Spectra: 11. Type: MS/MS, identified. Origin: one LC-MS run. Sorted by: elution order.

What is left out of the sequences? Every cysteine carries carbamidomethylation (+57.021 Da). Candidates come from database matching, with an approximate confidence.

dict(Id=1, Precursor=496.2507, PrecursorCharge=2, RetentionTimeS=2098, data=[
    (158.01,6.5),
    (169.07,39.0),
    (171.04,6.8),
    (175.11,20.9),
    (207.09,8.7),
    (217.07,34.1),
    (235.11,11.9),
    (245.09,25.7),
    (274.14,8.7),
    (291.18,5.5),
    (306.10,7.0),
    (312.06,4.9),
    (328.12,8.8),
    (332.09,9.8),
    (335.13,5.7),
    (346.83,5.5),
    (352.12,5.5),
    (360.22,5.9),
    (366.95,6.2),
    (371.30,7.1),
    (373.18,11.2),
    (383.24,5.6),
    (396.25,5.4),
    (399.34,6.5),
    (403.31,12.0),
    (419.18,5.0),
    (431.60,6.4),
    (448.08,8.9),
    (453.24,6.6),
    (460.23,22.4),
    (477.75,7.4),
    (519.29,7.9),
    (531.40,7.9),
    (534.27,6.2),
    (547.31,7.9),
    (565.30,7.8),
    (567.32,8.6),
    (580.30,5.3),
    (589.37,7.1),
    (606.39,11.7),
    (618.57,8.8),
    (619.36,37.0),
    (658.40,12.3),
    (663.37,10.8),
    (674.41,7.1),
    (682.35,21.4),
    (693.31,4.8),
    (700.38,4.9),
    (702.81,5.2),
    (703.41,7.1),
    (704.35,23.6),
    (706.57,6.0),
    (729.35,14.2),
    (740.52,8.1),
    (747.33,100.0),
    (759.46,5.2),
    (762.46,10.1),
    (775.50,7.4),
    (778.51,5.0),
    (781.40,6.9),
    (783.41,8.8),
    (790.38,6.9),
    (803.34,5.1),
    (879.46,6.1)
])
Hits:
  IMQSEEVR: 99%
Fragment annotation: 158.01 (y1-NH3) | 175.11 (y1) | 217.07 (a2) | 245.09 (b2) | 274.14 (y2) | 373.18 (b3) | 403.31 (y3) | 460.23 (b4) | 589.37 (b5) | 619.36 (y5) | 700.38 (b6-H2O) | 729.35 (y6-H2O) | 747.33 (y6)

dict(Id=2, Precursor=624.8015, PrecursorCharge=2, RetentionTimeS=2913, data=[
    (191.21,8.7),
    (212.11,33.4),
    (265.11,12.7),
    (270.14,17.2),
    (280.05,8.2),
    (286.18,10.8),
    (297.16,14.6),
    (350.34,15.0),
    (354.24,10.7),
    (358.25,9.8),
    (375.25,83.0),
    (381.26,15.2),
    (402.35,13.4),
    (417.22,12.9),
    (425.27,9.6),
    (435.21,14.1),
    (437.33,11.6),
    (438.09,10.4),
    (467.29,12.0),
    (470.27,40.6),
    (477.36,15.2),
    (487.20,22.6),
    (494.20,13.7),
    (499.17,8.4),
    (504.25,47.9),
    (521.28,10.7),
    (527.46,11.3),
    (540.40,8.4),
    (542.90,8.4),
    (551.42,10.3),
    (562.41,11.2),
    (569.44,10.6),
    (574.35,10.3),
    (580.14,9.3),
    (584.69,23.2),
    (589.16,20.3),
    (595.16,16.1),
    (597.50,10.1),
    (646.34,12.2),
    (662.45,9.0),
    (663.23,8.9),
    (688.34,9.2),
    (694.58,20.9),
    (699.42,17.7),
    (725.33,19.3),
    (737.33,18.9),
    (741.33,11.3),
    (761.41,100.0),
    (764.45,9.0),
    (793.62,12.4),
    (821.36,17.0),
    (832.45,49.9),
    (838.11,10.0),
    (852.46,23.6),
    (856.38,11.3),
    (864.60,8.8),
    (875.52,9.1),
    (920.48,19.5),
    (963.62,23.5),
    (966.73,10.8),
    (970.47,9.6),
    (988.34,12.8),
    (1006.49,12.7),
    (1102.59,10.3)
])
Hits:
  GGQSSAGSLEPMK: 99%
Fragment annotation: 375.25 (y3) | 381.26 (y7^2) | 417.22 (b5) | 470.27 (b6-H2O) | 487.20 (y4-NH3) | 504.25 (y4) | 761.41 (y7) | 832.45 (y8) | 856.38 (b10-H2O) | 1006.49 (y10) | 1102.59 (b12)

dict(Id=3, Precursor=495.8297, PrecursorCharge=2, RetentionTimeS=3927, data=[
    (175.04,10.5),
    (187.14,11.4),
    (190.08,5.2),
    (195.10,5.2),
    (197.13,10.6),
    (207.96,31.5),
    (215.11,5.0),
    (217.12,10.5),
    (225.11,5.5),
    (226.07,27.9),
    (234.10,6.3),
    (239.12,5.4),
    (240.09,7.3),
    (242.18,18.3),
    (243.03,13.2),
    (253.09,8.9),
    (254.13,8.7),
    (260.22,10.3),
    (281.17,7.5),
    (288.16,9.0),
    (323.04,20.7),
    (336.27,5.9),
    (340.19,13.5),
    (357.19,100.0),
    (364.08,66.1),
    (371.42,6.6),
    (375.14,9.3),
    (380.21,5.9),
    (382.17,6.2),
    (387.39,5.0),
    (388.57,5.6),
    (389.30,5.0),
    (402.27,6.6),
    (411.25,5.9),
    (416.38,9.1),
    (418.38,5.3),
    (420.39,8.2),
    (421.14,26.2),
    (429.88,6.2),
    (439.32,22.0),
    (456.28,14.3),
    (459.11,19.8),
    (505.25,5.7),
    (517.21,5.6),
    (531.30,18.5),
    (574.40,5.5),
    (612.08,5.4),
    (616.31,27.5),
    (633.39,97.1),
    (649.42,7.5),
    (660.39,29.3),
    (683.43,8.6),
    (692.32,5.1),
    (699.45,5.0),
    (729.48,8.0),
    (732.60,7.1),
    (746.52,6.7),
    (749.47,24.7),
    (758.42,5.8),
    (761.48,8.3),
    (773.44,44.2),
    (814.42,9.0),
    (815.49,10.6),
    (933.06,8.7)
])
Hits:
  KIPAPIPVR: 90%
Fragment annotation: 175.04 (y1) | 225.11 (b2-NH3) | 242.18 (b2) | 371.42 (y3) | 375.14 (y7^2) | 699.45 (b7-H2O) | 749.47 (y7)

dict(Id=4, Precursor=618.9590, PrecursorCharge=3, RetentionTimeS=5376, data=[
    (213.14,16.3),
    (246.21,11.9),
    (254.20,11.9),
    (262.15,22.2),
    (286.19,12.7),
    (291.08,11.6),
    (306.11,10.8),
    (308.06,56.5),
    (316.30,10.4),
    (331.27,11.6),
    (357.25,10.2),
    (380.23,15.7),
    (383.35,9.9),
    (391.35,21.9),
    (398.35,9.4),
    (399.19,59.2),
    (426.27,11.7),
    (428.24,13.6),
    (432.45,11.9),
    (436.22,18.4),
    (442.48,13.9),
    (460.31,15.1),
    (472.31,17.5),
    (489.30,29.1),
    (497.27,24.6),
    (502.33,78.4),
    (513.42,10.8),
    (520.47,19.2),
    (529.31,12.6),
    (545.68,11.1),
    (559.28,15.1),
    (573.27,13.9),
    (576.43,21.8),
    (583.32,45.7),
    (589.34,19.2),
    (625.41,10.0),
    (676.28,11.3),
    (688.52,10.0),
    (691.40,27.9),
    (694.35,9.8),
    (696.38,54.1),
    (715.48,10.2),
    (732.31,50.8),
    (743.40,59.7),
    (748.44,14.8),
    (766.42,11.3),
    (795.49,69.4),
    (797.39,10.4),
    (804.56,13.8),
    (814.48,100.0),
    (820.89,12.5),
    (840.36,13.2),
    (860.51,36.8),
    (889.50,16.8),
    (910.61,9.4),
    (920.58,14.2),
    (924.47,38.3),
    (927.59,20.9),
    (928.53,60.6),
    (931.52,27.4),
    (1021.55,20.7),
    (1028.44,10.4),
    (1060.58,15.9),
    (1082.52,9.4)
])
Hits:
  HEMVQAVEAQDDPVMR: 99%
Fragment annotation: 306.11 (y2) | 380.23 (b3-H2O) | 398.35 (b7^2 or b3) | 489.30 (b9-H2O^2) | 497.27 (b4) | 502.33 (y4) | 625.41 (b5) | 696.38 (b6) | 732.31 (y6) | 766.42 (b14-H2O^2) | 860.51 (y7) | 924.47 (b8) | 931.52 (y8) | 1060.58 (y9)

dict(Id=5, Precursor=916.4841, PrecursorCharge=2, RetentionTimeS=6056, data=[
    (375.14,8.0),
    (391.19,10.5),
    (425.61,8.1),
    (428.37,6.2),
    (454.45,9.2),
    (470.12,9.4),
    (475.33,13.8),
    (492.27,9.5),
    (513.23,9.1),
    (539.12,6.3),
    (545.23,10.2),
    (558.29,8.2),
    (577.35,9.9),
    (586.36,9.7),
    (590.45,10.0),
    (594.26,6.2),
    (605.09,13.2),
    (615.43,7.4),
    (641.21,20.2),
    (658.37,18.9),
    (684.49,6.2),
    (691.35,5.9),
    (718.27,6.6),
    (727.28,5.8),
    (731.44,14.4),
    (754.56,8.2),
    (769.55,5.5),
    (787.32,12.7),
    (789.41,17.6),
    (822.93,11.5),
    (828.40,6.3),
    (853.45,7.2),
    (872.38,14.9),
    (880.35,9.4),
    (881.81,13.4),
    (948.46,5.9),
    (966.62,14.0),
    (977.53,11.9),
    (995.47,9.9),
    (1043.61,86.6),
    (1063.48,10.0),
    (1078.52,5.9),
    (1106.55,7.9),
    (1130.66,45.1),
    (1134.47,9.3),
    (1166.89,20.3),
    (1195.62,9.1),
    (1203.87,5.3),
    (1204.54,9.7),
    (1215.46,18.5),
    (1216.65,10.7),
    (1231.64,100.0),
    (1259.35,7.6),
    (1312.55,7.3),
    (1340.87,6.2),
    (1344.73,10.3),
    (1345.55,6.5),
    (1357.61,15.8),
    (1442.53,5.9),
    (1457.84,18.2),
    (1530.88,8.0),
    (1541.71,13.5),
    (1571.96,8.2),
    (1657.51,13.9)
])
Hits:
  LCTLITSPQNQTTLNK: 90%
Fragment annotation: 375.14 (b3) | 475.33 (y4) | 558.29 (y5-H2O) | 684.49 (b6-H2O) | 789.41 (b7) | 1043.61 (y9) | 1130.66 (y10) | 1231.64 (y11) | 1344.73 (y12) | 1345.55 (y12 iso1) | 1357.61 (b12) | 1457.84 (y13) | 1571.96 (b14)

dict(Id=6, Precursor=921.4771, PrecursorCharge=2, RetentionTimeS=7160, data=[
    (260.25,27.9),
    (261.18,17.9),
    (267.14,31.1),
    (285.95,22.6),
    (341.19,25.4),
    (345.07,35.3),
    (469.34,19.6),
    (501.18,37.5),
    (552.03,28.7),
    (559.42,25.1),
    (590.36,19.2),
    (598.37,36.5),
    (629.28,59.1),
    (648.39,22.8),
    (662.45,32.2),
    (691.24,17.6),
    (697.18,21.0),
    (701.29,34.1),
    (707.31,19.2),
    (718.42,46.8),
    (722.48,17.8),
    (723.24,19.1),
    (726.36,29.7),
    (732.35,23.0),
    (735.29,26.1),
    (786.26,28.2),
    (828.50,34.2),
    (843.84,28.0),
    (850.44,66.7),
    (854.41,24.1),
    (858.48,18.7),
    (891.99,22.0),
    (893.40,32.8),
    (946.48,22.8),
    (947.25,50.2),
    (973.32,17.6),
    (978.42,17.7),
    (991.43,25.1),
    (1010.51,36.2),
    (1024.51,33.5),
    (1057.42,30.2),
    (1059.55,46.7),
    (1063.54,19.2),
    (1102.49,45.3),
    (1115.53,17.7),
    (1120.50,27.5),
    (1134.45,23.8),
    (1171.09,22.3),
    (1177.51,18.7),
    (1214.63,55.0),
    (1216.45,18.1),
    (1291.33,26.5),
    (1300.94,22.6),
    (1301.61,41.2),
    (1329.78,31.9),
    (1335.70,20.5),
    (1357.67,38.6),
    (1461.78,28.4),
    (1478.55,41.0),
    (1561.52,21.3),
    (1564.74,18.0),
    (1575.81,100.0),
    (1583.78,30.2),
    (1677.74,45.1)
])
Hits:
  EHPSTLAQQQSLFDIK: 99%
Fragment annotation: 260.25 (y2) | 267.14 (b2) | 552.03 (b5) | 718.42 (b7-H2O) | 722.48 (y6) | 850.44 (y7) | 978.42 (y8) | 1102.49 (b10-H2O) | 1120.50 (b10) | 1177.51 (y10) | 1461.78 (y13-NH3) | 1478.55 (y13) | 1564.74 (b14-H2O) | 1575.81 (y14) | 1677.74 (b15-H2O)

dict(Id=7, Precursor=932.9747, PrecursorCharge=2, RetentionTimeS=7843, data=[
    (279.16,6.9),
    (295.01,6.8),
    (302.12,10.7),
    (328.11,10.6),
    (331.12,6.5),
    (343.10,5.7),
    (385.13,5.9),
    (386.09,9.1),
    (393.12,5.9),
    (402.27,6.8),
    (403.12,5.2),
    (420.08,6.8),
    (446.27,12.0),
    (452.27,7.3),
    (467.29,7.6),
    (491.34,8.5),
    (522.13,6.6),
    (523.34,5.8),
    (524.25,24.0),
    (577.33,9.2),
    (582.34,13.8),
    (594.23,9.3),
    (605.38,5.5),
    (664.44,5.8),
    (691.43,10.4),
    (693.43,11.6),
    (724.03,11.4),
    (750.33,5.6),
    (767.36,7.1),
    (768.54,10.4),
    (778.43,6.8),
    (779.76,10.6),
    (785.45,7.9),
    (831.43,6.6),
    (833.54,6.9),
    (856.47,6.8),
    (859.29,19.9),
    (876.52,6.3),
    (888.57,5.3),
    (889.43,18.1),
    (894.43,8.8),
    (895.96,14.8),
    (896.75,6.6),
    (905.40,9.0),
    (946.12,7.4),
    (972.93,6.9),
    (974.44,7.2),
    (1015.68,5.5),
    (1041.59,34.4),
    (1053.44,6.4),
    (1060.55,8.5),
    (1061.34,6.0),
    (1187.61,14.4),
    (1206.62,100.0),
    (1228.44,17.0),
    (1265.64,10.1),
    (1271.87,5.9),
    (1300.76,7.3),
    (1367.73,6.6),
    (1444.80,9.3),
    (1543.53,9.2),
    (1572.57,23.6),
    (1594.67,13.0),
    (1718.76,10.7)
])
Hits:
  DDATQKPHLTSFMVFK: 99%
Fragment annotation: 302.12 (b3) | 385.13 (b4-H2O) | 386.09 (b4-NH3) | 393.12 (y3) | 403.12 (b4) | 524.25 (y4) | 859.29 (y7) | 1206.62 (y10) | 1718.76 (b15)

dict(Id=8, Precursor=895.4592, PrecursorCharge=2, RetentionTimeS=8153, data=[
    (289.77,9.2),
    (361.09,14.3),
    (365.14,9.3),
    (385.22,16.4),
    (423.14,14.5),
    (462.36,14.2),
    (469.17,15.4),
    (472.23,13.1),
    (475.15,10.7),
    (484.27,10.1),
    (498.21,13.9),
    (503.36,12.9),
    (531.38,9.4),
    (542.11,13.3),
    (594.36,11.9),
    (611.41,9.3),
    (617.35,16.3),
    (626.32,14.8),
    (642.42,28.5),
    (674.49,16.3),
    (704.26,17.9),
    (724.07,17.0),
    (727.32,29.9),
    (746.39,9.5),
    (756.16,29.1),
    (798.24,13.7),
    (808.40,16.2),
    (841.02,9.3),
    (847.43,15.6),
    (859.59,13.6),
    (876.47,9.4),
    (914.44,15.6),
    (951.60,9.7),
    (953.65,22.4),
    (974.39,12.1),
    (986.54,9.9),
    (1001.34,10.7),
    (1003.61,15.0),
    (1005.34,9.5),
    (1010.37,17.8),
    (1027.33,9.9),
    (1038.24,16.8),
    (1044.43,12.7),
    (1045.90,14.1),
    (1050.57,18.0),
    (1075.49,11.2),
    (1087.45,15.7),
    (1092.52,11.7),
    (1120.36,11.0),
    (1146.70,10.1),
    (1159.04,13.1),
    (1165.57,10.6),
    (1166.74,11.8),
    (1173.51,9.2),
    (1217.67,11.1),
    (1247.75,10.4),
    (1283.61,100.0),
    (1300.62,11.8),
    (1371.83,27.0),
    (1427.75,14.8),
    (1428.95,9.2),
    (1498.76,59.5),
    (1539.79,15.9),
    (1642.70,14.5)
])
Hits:
  YQAGSPAEQLQLELDK: 90%
Fragment annotation: 617.35 (y5) | 642.42 (y11^2) | 727.32 (y6-H2O) | 914.44 (b9-H2O) | 986.54 (y8) | 1027.33 (b10-H2O) | 1173.51 (b11) | 1283.61 (y11) | 1427.75 (y13) | 1498.76 (y14)

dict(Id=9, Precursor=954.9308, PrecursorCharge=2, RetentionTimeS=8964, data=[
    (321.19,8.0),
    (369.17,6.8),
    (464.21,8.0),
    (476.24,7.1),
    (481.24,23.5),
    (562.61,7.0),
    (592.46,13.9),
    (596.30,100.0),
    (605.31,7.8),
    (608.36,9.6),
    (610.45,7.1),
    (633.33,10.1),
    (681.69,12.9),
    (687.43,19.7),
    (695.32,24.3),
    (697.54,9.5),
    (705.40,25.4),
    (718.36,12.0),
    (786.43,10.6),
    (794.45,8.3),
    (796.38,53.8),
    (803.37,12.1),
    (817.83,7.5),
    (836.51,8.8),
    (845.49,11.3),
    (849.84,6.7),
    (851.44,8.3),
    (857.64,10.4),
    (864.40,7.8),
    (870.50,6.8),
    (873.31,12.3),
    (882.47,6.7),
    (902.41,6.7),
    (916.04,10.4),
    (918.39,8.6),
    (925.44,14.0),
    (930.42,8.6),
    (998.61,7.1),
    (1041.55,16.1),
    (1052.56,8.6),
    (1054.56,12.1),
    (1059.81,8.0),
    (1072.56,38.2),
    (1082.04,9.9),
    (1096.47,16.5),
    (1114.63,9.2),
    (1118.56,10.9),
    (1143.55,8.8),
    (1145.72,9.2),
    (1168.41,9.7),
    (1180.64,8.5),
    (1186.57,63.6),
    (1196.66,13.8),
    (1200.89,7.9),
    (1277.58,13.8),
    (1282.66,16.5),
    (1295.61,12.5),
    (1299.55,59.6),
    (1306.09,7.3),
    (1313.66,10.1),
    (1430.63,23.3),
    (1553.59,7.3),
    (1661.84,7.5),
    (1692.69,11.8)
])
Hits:
  FTETMLNEFTVDCSSK: 99%
Fragment annotation: 321.19 (y3) | 464.21 (y4-NH3) | 481.24 (y4) | 596.30 (y5) | 610.45 (b5) | 695.32 (y6) | 705.40 (b6-H2O) | 796.38 (y7) | 925.44 (y8-H2O) | 1054.56 (y9-H2O) | 1072.56 (y9) | 1096.47 (b9-NH3) | 1186.57 (y10) | 1282.66 (y11-NH3) | 1295.61 (b11-H2O) | 1299.55 (y11) | 1313.66 (b11) | 1430.63 (y12)

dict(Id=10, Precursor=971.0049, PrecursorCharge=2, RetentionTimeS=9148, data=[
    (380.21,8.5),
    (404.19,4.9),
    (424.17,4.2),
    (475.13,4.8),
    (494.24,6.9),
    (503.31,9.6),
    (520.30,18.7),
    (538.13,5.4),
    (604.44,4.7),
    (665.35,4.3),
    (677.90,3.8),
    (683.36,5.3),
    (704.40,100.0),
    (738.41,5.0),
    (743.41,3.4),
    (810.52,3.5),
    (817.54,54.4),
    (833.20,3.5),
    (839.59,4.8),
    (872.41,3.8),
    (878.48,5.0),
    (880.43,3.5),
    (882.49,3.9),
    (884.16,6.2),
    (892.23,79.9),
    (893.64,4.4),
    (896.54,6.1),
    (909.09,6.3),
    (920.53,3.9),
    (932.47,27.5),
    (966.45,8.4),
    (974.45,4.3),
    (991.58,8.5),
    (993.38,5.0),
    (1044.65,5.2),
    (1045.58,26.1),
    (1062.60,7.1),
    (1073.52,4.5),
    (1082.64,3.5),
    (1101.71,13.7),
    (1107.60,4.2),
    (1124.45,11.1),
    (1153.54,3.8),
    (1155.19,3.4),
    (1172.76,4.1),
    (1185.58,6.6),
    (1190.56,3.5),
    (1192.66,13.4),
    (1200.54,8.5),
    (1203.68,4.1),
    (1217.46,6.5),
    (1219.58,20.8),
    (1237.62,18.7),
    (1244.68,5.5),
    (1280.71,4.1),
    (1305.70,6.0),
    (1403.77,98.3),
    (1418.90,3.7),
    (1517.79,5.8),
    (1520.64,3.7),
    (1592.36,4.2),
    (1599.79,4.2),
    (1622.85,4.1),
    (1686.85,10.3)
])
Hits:
  GTPPANPNFIDIPVTTMR: 90%
Fragment annotation: 424.17 (b5) | 520.30 (b6-H2O) | 538.13 (b6) | 704.40 (y6) | 817.54 (y7) | 878.48 (b9-H2O) | 892.23 (y16^2) | 896.54 (b9) | 932.47 (y8) | 991.58 (b10-H2O) | 1045.58 (y9) | 1107.60 (b11-NH3) | 1124.45 (b11) | 1192.66 (y10) | 1219.58 (b12-H2O) | 1237.62 (b12) | 1403.77 (y12)

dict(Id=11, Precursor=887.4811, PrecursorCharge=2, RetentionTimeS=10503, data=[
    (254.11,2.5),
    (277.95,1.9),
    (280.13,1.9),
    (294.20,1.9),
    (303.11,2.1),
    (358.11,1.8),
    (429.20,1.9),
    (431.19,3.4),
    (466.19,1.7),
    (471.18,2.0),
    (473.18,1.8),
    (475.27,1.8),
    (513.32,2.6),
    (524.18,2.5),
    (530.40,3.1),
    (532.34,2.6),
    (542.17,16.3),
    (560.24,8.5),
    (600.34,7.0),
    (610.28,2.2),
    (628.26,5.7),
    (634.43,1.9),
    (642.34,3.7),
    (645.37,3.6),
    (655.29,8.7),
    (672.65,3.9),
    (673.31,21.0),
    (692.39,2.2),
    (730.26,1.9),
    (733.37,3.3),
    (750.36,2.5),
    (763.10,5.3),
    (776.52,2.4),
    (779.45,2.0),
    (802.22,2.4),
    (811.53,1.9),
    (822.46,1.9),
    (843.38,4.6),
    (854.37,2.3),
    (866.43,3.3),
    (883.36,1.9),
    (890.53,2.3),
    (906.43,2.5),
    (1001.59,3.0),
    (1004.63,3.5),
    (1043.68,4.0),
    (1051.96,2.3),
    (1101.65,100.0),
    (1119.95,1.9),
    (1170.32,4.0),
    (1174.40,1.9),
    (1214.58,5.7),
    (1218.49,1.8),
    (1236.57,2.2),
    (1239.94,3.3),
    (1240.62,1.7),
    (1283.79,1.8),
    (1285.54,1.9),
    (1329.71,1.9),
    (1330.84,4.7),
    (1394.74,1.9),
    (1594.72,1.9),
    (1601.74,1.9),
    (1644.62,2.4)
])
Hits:
  SDLEDIPQLYALLQR: 98%
Fragment annotation: 303.11 (y2) | 532.34 (a5) | 542.17 (b5-H2O) | 560.24 (b5) | 600.34 (y5) | 645.37 (a6) | 655.29 (b6-H2O) | 673.31 (b6) | 1004.63 (y8) | 1101.65 (y9) | 1214.58 (y10)

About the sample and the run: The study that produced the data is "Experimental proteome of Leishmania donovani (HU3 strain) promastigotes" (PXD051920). Sample species: Leishmania donovani. Recorded for this sample: strain: HU3; material: promastigote cells; time: mid-logarithmic growth phase; medium: RPMI with 10% fetal bovine serum and hemin. The protease here was trypsin. Acquired on LTQ Orbitrap Velos. Fragment masses are of low resolution, good to about 0.5 m/z.